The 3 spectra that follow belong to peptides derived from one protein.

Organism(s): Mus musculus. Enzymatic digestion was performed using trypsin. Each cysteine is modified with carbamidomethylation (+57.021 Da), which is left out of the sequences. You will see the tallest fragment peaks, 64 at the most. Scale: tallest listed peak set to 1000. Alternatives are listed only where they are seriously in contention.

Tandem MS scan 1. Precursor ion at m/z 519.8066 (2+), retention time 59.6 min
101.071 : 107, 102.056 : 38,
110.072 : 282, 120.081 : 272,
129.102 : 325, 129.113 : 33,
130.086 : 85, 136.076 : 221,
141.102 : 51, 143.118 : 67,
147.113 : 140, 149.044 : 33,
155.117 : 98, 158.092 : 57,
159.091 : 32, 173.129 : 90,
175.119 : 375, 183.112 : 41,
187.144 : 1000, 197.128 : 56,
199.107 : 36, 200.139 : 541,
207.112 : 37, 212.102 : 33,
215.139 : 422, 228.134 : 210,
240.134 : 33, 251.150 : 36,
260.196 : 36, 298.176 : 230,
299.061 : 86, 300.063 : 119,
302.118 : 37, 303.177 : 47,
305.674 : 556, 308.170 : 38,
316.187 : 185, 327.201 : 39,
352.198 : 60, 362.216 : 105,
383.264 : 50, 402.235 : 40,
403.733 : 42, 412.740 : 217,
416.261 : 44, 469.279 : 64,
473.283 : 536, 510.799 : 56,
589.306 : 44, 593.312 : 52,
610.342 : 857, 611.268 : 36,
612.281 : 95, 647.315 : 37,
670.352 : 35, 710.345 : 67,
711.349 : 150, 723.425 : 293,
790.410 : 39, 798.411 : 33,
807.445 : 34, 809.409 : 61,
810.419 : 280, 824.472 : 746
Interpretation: TLTIHGLQR, confident, 99%
Identified fragments:
101.071 : 107 [imm Q], 102.056 : 38 [none],
110.072 : 282 [imm H], 120.081 : 272 [none],
129.102 : 325 [none], 129.113 : 33 [imm R],
130.086 : 85 [none], 136.076 : 221 [none],
141.102 : 51 [none], 143.118 : 67 [none],
147.113 : 140 [none], 149.044 : 33 [none],
155.117 : 98 [none], 158.092 : 57 [y1-NH3],
159.091 : 32 [none], 173.129 : 90 [none],
175.119 : 375 [y1], 183.112 : 41 [none],
187.144 : 1000 [a2], 197.128 : 56 [b2-H2O],
199.107 : 36 [none], 200.139 : 541 [none],
207.112 : 37 [none], 212.102 : 33 [none],
215.139 : 422 [b2], 228.134 : 210 [none],
240.134 : 33 [none], 251.150 : 36 [internal-IH],
260.196 : 36 [none], 298.176 : 230 [b3-H2O],
299.061 : 86 [none], 300.063 : 119 [none],
302.118 : 37 [none], 303.177 : 47 [y2],
305.674 : 556 [y5++], 308.170 : 38 [internal-IHG],
316.187 : 185 [b3], 327.201 : 39 [none],
352.198 : 60 [internal-TIH], 362.216 : 105 [y6++],
383.264 : 50 [none], 402.235 : 40 [none],
403.733 : 42 [y7-H2O++], 412.740 : 217 [y7++],
416.261 : 44 [y3], 469.279 : 64 [y8++],
473.283 : 536 [y4], 510.799 : 56 [p-H2O++],
589.306 : 44 [none], 593.312 : 52 [y5-NH3],
610.342 : 857 [y5], 611.268 : 36 [none],
612.281 : 95 [none], 647.315 : 37 [none],
670.352 : 35 [none], 710.345 : 67 [none],
711.349 : 150 [none], 723.425 : 293 [y6],
790.410 : 39 [none], 798.411 : 33 [none],
807.445 : 34 [y7-NH3], 809.409 : 61 [none],
810.419 : 280 [none], 824.472 : 746 [y7]

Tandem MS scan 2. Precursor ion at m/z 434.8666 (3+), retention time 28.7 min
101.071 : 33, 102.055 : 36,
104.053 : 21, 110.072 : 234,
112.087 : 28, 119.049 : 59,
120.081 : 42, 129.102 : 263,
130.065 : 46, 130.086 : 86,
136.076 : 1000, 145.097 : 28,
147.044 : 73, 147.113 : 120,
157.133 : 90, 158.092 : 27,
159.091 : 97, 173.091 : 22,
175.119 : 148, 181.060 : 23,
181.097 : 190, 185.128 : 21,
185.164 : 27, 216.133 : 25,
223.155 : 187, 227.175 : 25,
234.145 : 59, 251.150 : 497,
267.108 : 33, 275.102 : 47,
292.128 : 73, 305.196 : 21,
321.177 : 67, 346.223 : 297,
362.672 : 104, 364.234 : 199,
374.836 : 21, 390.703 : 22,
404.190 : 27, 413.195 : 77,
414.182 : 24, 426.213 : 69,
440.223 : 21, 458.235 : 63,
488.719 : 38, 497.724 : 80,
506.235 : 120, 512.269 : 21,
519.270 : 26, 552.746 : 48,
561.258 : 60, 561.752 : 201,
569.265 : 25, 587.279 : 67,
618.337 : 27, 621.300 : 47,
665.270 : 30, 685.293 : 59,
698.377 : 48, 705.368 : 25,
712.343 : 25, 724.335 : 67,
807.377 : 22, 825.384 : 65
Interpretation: YQWTHEHSSK, confident, 99%
Identified fragments:
101.071 : 33 [imm Q], 102.055 : 36 [imm E],
104.053 : 21 [none], 110.072 : 234 [imm H],
112.087 : 28 [none], 119.049 : 59 [none],
120.081 : 42 [none], 129.102 : 263 [y1-H2O],
130.065 : 46 [none], 130.086 : 86 [y1-NH3],
136.076 : 1000 [imm Y], 145.097 : 28 [none],
147.044 : 73 [none], 147.113 : 120 [y1],
157.133 : 90 [none], 158.092 : 27 [none],
159.091 : 97 [imm W], 173.091 : 22 [none],
175.119 : 148 [none], 181.060 : 23 [none],
181.097 : 190 [none], 185.128 : 21 [none],
185.164 : 27 [none], 216.133 : 25 [y2-H2O],
223.155 : 187 [none], 227.175 : 25 [none],
234.145 : 59 [y2], 251.150 : 497 [none],
267.108 : 33 [internal-HE], 275.102 : 47 [b2-NH3],
292.128 : 73 [b2], 305.196 : 21 [none],
321.177 : 67 [y3], 346.223 : 297 [none],
362.672 : 104 [y6++], 364.234 : 199 [none],
374.836 : 21 [none], 390.703 : 22 [none],
404.190 : 27 [y7-H2O++], 413.195 : 77 [y7++],
414.182 : 24 [none], 426.213 : 69 [none],
440.223 : 21 [y4-H2O], 458.235 : 63 [y4],
488.719 : 38 [none], 497.724 : 80 [y8-NH3++],
506.235 : 120 [y8++], 512.269 : 21 [none],
519.270 : 26 [none], 552.746 : 48 [none],
561.258 : 60 [y9-H2O++], 561.752 : 201 [y9-NH3++],
569.265 : 25 [y5-H2O], 587.279 : 67 [y5],
618.337 : 27 [none], 621.300 : 47 [none],
665.270 : 30 [none], 685.293 : 59 [none],
698.377 : 48 [none], 705.368 : 25 [none],
712.343 : 25 [none], 724.335 : 67 [y6],
807.377 : 22 [y7-H2O], 825.384 : 65 [y7]

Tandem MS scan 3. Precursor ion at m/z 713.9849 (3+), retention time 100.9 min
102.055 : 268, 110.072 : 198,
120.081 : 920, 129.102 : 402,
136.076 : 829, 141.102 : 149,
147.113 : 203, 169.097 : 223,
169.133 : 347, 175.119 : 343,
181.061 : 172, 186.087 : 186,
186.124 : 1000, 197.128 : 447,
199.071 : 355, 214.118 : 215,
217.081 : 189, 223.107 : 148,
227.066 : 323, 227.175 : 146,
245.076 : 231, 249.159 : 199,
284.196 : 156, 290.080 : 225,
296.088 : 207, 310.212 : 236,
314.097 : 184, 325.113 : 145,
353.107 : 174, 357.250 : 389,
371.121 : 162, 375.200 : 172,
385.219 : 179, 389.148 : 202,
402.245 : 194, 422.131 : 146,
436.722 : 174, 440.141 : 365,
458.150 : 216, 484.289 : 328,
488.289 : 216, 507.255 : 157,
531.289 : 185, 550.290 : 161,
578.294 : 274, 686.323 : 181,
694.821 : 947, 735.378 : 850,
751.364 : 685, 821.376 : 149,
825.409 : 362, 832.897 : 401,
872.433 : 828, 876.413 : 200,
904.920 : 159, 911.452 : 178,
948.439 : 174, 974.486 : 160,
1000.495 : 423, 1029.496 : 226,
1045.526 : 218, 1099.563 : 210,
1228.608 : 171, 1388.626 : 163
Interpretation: EDSGSYLCEVQHGFEVQR, confident, 99%
Identified fragments:
102.055 : 268 [a1], 110.072 : 198 [imm H],
120.081 : 920 [imm F], 129.102 : 402 [none],
136.076 : 829 [imm Y], 141.102 : 149 [none],
147.113 : 203 [none], 169.097 : 223 [none],
169.133 : 347 [none], 175.119 : 343 [y1],
181.061 : 172 [none], 186.087 : 186 [none],
186.124 : 1000 [none], 197.128 : 447 [none],
199.071 : 355 [none], 214.118 : 215 [none],
217.081 : 189 [a2], 223.107 : 148 [none],
227.066 : 323 [b2-H2O], 227.175 : 146 [none],
245.076 : 231 [b2], 249.159 : 199 [none],
284.196 : 156 [none], 290.080 : 225 [internal-CE],
296.088 : 207 [none], 310.212 : 236 [none],
314.097 : 184 [b3-H2O], 325.113 : 145 [none],
353.107 : 174 [none], 357.250 : 389 [none],
371.121 : 162 [b4-H2O], 375.200 : 172 [none],
385.219 : 179 [y3-NH3], 389.148 : 202 [internal-CEV],
402.245 : 194 [y3], 422.131 : 146 [none],
436.722 : 174 [y7++], 440.141 : 365 [none],
458.150 : 216 [b5-H2O], 484.289 : 328 [none],
488.289 : 216 [none], 507.255 : 157 [none],
531.289 : 185 [y4], 550.290 : 161 [y9++],
578.294 : 274 [none], 686.323 : 181 [none],
694.821 : 947 [y11++], 735.378 : 850 [y6],
751.364 : 685 [y12++], 821.376 : 149 [none],
825.409 : 362 [none], 832.897 : 401 [y13++],
872.433 : 828 [y7], 876.413 : 200 [y14++],
904.920 : 159 [y15++], 911.452 : 178 [none],
948.439 : 174 [y16++], 974.486 : 160 [none],
1000.495 : 423 [y8], 1029.496 : 226 [none],
1045.526 : 218 [none], 1099.563 : 210 [y9],
1228.608 : 171 [y10], 1388.626 : 163 [y11]

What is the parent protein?
Cell adhesion molecule CEACAM20 (Ceacam20, Q9D2Z1).

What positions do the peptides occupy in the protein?
EDSGSYLCEVQHGFEVQR (113-130), TLTIHGLQR (291-299), YQWTHEHSSK (368-377).

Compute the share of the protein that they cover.
In residues: 37 of 577, or 6%.